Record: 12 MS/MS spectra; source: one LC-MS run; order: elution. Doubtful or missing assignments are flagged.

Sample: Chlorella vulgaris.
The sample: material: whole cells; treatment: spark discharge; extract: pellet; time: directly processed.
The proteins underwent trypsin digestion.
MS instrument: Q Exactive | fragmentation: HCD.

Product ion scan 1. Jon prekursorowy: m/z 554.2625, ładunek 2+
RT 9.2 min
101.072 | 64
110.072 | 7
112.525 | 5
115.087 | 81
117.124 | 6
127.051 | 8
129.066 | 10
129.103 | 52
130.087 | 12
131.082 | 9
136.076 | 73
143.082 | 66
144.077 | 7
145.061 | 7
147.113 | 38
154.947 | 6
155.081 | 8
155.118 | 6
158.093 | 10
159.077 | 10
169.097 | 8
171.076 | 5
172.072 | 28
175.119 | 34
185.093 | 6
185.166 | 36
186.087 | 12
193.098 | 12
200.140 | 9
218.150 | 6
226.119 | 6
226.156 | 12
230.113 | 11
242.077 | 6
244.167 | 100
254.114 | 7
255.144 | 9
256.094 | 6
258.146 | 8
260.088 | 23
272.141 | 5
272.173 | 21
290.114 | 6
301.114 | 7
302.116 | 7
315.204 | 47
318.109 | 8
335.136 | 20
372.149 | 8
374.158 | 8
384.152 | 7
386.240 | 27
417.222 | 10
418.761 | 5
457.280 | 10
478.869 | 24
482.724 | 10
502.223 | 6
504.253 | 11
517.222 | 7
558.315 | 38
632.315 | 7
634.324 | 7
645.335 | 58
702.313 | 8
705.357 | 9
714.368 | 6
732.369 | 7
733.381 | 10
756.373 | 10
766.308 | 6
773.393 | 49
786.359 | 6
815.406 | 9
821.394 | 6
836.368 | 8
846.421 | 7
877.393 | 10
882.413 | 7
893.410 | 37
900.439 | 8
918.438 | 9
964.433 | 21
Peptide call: AASGDM[+15.9949]TAAAPK selected as M+1 - very strong
Peak identities: 115.087 a2+; 129.103 y1-H2O+; 130.087 y1-NH3+; 143.082 b2+; 147.113 y1+; 226.156 y2-H2O+; 230.113 b3+; 242.077 internal SGD-H2O; 244.167 y2+; 260.088 internal SGD; 315.204 y3+; 384.152 b5-H2O+; 386.240 y4+; 457.280 y5+; 482.724 y10++; 558.315 y6+; 705.357 y7+; 877.393 y9+; 900.439 y10-CH4SO+; 964.433 y10+

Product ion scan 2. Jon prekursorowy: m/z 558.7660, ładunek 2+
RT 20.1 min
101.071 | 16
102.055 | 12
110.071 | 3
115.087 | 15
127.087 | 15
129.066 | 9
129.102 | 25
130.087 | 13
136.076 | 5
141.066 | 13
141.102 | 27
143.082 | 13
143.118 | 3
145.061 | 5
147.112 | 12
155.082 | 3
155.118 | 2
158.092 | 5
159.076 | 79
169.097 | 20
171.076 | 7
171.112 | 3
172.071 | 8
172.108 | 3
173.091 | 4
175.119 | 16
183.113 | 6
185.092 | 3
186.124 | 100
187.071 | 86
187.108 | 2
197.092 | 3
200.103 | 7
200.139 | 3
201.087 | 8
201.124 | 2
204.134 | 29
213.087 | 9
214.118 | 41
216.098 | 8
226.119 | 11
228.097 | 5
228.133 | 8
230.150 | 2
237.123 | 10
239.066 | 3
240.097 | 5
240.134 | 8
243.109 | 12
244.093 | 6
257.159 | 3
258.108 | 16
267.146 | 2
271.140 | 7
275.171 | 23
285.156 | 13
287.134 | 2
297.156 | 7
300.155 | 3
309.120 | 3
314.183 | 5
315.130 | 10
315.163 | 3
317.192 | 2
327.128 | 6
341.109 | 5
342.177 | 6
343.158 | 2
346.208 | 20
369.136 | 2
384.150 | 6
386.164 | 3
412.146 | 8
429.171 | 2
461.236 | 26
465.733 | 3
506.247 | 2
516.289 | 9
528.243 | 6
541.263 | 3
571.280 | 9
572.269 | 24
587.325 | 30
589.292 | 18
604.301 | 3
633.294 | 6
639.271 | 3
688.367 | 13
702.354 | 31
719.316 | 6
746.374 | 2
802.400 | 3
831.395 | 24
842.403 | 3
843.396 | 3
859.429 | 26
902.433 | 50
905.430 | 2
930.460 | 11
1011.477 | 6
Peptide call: unassigned

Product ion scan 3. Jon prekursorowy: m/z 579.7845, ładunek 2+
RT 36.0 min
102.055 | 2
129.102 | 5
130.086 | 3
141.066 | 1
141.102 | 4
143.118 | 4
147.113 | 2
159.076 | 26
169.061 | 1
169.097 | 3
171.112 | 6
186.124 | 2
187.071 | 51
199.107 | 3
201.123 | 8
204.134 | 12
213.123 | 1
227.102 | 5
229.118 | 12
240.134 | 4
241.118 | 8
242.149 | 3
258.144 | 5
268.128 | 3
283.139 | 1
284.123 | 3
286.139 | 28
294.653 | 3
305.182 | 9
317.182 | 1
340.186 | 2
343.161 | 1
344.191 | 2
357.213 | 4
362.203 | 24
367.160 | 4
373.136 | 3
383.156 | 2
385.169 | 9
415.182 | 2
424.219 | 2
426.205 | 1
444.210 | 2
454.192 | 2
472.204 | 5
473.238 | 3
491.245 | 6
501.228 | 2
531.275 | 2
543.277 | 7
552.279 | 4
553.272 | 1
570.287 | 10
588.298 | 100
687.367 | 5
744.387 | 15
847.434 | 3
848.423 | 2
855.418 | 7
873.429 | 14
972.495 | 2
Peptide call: DAVEGVPE[+57.0215]GTK - weak or DAVEGVPEGTK[+57.0215] - very weak
The fragments leave the site open.
Peak identities (first sequence): 102.055 immonium E; 129.102 y1-H2O+; 130.086 y1-NH3+; 143.118 internal AV-CO; 147.113 y1+; 159.076 a2+; 169.061 b2-H2O+; 171.112 internal AV; 187.071 b2+; 201.123 internal VE-CO; 229.118 internal VE; 258.144 a3+; 268.128 b3-H2O+; 284.123 internal PE[+57.0215]; 286.139 b3+; 294.653 y5++; 305.182 y3+; 415.182 b4+; 444.210 a5+; 454.192 b5-H2O+; 472.204 b5+; 473.238 y4-H2O+; 491.245 y4+; 570.287 y5-H2O+; 588.298 y5+; 687.367 y6+; 744.387 y7+; 855.418 y8-H2O+; 873.429 y8+; 972.495 y9+

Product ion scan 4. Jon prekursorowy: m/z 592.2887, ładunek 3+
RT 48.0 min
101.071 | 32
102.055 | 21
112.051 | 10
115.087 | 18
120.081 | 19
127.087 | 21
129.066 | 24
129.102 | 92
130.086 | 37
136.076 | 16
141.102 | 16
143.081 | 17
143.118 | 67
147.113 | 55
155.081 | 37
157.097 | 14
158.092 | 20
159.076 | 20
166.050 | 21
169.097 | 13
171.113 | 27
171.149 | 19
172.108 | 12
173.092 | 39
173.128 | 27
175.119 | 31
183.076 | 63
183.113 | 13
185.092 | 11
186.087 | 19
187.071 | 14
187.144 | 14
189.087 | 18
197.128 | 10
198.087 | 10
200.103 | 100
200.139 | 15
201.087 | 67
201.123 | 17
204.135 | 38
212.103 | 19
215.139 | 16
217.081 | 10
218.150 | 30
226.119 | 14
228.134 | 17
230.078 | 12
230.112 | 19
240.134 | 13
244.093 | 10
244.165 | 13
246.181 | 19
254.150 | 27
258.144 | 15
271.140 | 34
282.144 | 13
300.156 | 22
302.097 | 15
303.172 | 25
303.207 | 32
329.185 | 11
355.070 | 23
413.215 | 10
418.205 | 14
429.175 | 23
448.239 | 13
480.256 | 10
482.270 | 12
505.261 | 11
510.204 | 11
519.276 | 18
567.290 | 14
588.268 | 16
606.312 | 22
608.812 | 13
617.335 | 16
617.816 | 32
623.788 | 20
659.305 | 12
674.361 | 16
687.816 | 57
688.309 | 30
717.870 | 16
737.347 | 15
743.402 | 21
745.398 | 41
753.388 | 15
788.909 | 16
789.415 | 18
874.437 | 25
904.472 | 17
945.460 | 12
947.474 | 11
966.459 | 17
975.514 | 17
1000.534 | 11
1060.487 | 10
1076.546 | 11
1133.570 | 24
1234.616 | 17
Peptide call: EAVVGAADDAEGAAKDAGR selected as M+2 - very strong
Peak identities: 102.055 a1+; 158.092 y1-NH3+; 173.092 a2+; 175.119 y1+; 183.076 b2-H2O+; 200.103 internal GAA; 201.087 b2+; 228.134 internal VGA; 244.093 internal DAG; 282.144 b3-H2O+; 300.156 b3+; 302.097 internal ADD; 418.205 y4+; 588.268 y12++; 617.335 y6+; 623.788 y13++; 659.305 y14++; 687.816 y15++; 737.347 y16++; 745.398 y8+; 874.437 y9+; 945.460 y10+; 1060.487 y11+

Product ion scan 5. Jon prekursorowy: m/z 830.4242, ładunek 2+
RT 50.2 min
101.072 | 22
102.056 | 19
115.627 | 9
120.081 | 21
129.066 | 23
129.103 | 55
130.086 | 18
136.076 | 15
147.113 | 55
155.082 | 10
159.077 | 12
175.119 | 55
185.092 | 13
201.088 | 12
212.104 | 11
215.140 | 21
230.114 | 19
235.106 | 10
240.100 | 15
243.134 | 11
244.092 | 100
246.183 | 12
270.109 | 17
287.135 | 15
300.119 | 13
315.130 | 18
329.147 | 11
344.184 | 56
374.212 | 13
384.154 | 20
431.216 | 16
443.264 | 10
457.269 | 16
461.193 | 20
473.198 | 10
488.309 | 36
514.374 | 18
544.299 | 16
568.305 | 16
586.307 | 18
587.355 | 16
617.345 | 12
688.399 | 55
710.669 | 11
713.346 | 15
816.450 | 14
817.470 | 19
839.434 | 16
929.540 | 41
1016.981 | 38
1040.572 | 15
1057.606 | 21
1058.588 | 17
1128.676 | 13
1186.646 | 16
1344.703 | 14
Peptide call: AGDASAEQLQTAQQLK selected as M+1 - very strong
Peak identities: 101.072 a2+; 102.056 immonium E; 129.066 b2+; 129.103 y1-H2O+; 130.086 y1-NH3+; 147.113 y1+; 212.104 internal ASA-H2O; 230.114 internal ASA; 244.092 b3+; 287.135 a4+; 315.130 b4+; 329.147 internal AEQ; 384.154 b5-H2O+; 473.198 b6+; 587.355 y5+; 688.399 y6+; 816.450 y7+; 929.540 y8+; 1040.572 y9-NH3+; 1057.606 y9+; 1186.646 y10+; 1344.703 y12+

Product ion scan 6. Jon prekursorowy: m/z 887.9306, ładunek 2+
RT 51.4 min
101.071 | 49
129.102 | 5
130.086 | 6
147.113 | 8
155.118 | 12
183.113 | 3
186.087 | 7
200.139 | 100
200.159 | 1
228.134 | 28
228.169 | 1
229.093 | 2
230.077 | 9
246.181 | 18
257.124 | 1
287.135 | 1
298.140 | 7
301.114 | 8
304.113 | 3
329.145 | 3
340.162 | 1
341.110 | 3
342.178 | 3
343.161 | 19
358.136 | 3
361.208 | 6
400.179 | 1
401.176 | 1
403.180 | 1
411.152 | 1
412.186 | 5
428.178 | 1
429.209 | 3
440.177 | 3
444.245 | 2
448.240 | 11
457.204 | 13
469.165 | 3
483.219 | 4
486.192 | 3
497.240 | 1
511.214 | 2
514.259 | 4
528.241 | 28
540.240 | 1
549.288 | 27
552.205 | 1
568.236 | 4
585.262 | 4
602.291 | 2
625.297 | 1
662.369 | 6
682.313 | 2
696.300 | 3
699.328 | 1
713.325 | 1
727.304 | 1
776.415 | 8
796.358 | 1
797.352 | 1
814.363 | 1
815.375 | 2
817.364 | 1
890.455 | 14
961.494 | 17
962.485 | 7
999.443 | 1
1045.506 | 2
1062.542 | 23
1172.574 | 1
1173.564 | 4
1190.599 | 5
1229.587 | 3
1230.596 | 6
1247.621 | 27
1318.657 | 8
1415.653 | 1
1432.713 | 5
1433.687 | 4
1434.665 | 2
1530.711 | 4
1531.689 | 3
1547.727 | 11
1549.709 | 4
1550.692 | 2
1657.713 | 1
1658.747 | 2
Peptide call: [+57.0215]-AVDNAGQTANNITSDVK - weak
Peak identities: 101.071 a1+; 129.102 y1-H2O+; 130.086 y1-NH3+; 147.113 y1+; 186.087 internal NA; 200.139 a2+; 228.134 b2+; 228.169 y2-H2O+; 229.093 internal NN; 230.077 internal DN; 246.181 y2+; 257.124 internal AGQ; 287.135 internal GQT; 301.114 internal DNA; 304.113 internal TSD; 329.145 internal VDN; 342.178 internal NNI; 343.161 b3+; 358.136 internal DNAG; 361.208 y3+; 400.179 internal VDNA; 401.176 internal TANN; 403.180 internal TSDV; 429.209 a4+; 440.177 b4-NH3+; 448.240 y4+; 457.204 b4+; 511.214 b5-NH3+; 528.241 b5+; 549.288 y5+; 568.236 b6-NH3+; 585.262 b6+; 662.369 y6+; 696.300 b7-NH3+; 713.325 b7+; 776.415 y7+; 796.358 b8-H2O+; 814.363 b8+; 890.455 y8+; 961.494 y9+; 999.443 b10+; 1045.506 y10-NH3+; 1062.542 y10+; 1173.564 y11-NH3+; 1190.599 y11+; 1230.596 y12-NH3+; 1247.621 y12+; 1318.657 y13+; 1432.713 y14+; 1530.711 y15-NH3+; 1547.727 y15+

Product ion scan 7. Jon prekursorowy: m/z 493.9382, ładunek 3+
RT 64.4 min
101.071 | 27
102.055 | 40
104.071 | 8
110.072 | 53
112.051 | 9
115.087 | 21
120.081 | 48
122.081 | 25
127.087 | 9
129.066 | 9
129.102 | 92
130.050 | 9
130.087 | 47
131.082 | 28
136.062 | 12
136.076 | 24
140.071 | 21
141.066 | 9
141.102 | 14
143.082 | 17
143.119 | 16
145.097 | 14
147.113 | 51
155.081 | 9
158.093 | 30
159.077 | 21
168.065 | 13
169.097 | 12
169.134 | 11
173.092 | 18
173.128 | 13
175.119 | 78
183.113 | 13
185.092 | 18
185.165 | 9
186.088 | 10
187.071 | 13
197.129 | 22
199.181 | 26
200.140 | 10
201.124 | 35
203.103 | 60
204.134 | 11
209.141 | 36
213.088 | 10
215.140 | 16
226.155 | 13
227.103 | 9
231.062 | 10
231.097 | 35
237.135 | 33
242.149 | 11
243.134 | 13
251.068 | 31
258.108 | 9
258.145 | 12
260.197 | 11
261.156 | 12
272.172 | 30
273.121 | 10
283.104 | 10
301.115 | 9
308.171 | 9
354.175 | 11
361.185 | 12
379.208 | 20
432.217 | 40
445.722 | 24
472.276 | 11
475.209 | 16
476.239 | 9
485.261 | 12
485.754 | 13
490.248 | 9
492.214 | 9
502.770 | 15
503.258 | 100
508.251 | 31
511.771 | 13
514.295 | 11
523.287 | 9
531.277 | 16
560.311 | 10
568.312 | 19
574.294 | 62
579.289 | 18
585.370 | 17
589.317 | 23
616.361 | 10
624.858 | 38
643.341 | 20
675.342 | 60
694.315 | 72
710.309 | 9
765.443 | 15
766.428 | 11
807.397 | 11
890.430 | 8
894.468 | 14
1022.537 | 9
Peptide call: TELIQEHRPVEK selected as M+1 - very strong
Peak identities: 101.071 immonium Q; 102.055 immonium E; 110.072 immonium H; 129.102 y1-H2O+; 130.087 y1-NH3+; 147.113 y1+; 203.103 a2+; 213.088 b2-H2O+; 231.097 b2+; 258.145 y2-H2O+; 472.276 y4+; 502.770 y8-H2O++; 503.258 y8-NH3++; 508.251 internal IQEH; 511.771 y8++; 568.312 y9++; 624.858 y10++; 765.443 y6+; 894.468 y7+; 1022.537 y8+

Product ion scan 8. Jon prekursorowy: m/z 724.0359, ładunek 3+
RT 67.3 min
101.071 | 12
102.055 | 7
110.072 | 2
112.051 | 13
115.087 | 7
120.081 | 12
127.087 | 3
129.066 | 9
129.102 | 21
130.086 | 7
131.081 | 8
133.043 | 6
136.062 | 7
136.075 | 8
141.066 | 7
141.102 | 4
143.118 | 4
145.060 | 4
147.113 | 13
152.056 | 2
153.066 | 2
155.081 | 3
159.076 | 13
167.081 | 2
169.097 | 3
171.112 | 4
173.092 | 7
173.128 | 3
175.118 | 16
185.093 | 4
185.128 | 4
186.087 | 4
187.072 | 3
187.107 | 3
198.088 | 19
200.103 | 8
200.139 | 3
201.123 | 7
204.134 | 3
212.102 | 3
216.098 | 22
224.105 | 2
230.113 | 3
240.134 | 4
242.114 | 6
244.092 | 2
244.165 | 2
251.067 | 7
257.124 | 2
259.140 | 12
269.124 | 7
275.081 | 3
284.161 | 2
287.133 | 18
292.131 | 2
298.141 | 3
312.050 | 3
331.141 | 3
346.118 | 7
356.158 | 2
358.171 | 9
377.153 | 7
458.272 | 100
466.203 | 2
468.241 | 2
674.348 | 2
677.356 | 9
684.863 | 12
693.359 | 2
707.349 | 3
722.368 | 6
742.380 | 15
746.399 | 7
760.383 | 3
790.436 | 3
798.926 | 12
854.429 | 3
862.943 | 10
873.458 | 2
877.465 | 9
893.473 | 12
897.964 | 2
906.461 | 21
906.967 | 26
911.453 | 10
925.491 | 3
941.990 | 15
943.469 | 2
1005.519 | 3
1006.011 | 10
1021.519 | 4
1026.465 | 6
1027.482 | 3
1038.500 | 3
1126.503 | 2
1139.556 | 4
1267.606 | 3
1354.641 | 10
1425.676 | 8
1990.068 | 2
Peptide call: ASGAASQLDASERPLAADPSVR selected as M+1 - strong
Peak identities: 101.071 immonium Q; 102.055 immonium E; 129.066 internal GA; 131.081 a2+; 141.066 b2-H2O+; 145.060 internal SG; 159.076 b2+; 167.081 internal PS-H2O; 169.097 internal SV-H2O; 175.118 y1+; 185.093 internal PS; 185.128 internal LA; 187.072 internal DA; 187.107 internal SV; 198.088 b3-H2O+; 200.103 internal GAA; 212.102 internal AAS-H2O; 216.098 b3+; 230.113 internal AAS; 259.140 a4+; 269.124 b4-H2O+; 284.161 internal PSV; 287.133 b4+; 358.171 b5+; 458.272 y4+; 468.241 internal PLAAD; 684.863 y13++; 742.380 y14++; 798.926 y15++; 854.429 y16-NH3++; 862.943 y16++; 906.461 y17++; 906.967 y17++ isotope; 941.990 y18++; 1006.011 y20++

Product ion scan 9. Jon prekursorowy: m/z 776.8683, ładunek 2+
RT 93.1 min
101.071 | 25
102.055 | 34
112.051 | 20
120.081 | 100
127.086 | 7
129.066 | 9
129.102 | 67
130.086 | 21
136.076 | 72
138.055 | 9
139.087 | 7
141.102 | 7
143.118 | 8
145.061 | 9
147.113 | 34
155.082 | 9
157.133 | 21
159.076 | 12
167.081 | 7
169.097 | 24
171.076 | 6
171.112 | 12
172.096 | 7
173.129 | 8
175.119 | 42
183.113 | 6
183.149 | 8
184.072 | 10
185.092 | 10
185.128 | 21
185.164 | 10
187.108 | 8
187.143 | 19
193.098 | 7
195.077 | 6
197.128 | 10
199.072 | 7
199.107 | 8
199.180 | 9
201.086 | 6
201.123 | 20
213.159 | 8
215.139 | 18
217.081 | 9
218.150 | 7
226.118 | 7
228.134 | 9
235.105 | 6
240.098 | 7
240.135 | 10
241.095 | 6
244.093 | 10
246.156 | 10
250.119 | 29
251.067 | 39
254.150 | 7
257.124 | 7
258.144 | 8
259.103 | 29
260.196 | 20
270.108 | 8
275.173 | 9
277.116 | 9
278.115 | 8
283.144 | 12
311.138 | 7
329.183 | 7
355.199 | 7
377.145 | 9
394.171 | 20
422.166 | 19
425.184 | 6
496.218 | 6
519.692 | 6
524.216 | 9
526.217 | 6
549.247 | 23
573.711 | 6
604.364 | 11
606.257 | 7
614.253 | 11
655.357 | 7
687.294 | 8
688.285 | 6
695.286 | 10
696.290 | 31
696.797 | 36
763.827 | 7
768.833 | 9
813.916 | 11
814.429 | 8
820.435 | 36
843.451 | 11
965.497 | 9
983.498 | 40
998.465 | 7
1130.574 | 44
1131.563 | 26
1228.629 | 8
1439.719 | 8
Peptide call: GSNYFYTDASSVLK selected as M+1 - very strong
Peak identities: 120.081 immonium F; 129.102 y1-H2O+; 130.086 y1-NH3+; 136.076 immonium Y; 145.061 b2+; 147.113 y1+; 241.095 b3-H2O+; 259.103 b3+; 260.196 y2+; 394.171 a4+; 422.166 b4+; 425.184 internal NYF; 604.364 y6+; 820.435 y8+; 965.497 y9-H2O+; 983.498 y9+; 1130.574 y10+

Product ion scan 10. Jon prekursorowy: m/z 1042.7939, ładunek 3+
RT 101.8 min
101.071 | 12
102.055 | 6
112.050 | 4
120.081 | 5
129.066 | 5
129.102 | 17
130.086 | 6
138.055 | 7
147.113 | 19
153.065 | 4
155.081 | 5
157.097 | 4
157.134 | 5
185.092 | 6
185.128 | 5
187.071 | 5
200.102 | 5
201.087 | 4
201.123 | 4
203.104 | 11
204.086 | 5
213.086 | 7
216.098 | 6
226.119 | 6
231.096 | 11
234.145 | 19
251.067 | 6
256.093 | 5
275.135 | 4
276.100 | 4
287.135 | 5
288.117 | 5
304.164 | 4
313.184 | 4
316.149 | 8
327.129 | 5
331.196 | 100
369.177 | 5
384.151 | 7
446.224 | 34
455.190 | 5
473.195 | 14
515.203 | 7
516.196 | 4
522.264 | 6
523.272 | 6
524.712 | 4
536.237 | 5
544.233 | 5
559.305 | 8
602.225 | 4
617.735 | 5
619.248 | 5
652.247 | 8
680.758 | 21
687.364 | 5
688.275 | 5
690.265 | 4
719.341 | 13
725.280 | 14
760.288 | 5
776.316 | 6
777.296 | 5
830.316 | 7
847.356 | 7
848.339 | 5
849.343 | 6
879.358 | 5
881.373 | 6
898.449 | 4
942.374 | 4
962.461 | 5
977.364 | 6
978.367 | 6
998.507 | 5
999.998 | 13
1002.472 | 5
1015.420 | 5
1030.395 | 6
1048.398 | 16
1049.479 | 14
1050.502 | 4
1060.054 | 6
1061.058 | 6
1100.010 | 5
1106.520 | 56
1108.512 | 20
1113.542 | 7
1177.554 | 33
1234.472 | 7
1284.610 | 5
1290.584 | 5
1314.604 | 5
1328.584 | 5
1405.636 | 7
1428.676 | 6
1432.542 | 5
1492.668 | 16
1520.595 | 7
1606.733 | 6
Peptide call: TEGSSADEAEAGESGAALSDLAGSM[+15.9949]QQLDPSK selected as M+1 - very strong
Peak identities: 101.071 immonium Q; 102.055 immonium E; 129.066 internal AG; 129.102 y1-H2O+; 130.086 y1-NH3+; 147.113 y1+; 157.097 y3-H2O++; 157.134 internal AL-CO; 185.092 internal PS; 185.128 internal AL; 187.071 internal EG; 200.102 internal GAA; 201.087 internal EA; 201.123 internal LS; 203.104 a2+; 213.086 b2-H2O+; 216.098 internal SGA; 231.096 b2+; 234.145 y2+; 276.100 internal M[+15.9949]Q; 287.135 internal SGAA; 288.117 b3+; 313.184 y3-H2O+; 316.149 internal LSD; 331.196 y3+; 446.224 y4+; 515.203 b6-H2O+; 559.305 y5+; 687.364 y6+; 777.296 b8+; 830.316 b9-H2O+; 848.339 b9+; 849.343 b9+ isotope; 962.461 y8+; 977.364 b10+; 978.367 b10+ isotope; 1002.472 y20-NH3++; 1030.395 b11-H2O+; 1048.398 b11+; 1049.479 y9+; 1106.520 y10+; 1177.554 y11+; 1234.472 b13+; 1405.636 y13+; 1492.668 y14+; 1520.595 b17+

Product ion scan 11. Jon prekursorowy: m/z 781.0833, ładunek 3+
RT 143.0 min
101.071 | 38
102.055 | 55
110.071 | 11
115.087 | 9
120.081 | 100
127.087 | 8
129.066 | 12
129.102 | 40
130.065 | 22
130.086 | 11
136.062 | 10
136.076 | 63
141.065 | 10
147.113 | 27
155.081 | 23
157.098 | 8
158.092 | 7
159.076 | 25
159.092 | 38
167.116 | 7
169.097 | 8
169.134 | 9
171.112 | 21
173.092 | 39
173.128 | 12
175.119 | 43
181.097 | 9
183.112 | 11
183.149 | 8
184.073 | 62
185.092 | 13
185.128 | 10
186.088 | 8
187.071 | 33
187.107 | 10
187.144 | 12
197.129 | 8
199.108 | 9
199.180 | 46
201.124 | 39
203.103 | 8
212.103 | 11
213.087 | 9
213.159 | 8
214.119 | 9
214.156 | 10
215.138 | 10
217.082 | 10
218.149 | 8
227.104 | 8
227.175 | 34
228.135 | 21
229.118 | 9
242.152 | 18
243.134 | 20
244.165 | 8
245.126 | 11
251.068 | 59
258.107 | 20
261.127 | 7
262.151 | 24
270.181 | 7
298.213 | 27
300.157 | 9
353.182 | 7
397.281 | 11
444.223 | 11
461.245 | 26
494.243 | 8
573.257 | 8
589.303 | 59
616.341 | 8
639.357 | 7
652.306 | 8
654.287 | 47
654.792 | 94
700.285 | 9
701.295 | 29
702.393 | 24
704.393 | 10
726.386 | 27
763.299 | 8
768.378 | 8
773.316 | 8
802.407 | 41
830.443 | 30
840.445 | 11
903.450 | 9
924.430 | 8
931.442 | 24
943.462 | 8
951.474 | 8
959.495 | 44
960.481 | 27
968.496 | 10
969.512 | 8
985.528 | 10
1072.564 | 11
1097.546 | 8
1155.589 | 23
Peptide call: LIAVVQEESGELLEQLQQASR selected as M+1 - very strong
Peak identities: 101.071 immonium Q; 102.055 immonium E; 158.092 y1-NH3+; 175.119 y1+; 199.180 a2+; 227.175 b2+; 245.126 y2-NH3+; 262.151 y2+; 270.181 internal AVV; 298.213 b3+; 300.157 internal GEL; 397.281 b4+; 444.223 y4-NH3+; 461.245 y4+; 589.303 y5+; 702.393 y6+; 830.443 y7+; 959.495 y8+; 969.512 b9+; 1072.564 y9+; 1155.589 b11+

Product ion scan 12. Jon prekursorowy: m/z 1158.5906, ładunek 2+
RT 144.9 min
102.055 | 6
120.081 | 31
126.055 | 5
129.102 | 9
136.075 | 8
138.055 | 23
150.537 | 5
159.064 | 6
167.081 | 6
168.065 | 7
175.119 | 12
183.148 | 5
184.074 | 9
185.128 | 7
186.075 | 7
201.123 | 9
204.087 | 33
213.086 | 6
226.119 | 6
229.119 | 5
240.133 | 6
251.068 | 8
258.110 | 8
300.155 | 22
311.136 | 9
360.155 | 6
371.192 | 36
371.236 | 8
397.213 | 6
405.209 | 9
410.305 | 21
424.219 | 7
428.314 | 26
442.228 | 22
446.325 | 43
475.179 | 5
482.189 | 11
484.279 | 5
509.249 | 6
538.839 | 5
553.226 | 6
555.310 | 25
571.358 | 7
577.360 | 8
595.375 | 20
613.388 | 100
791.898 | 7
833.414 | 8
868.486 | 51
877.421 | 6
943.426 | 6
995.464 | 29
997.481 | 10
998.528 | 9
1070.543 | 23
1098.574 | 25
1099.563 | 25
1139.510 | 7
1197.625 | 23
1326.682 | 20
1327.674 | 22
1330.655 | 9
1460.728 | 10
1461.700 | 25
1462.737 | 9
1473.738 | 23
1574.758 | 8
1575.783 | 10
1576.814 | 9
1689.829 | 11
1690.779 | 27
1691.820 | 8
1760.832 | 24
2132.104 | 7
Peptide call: ADLAALAN[+0.9840]TFEVTEPAELSPVR selected as M+1 - strong
Peak identities: 102.055 immonium E; 120.081 immonium F; 175.119 y1+; 300.155 b3+; 371.192 b4+; 371.236 y3+; 424.219 b5-H2O+; 442.228 b5+; 555.310 b6+; 571.358 y5+; 868.486 y8+; 1098.574 y10+; 1197.625 y11+; 1326.682 y12+; 1327.674 y12+ isotope; 1473.738 y13+; 1689.829 y15+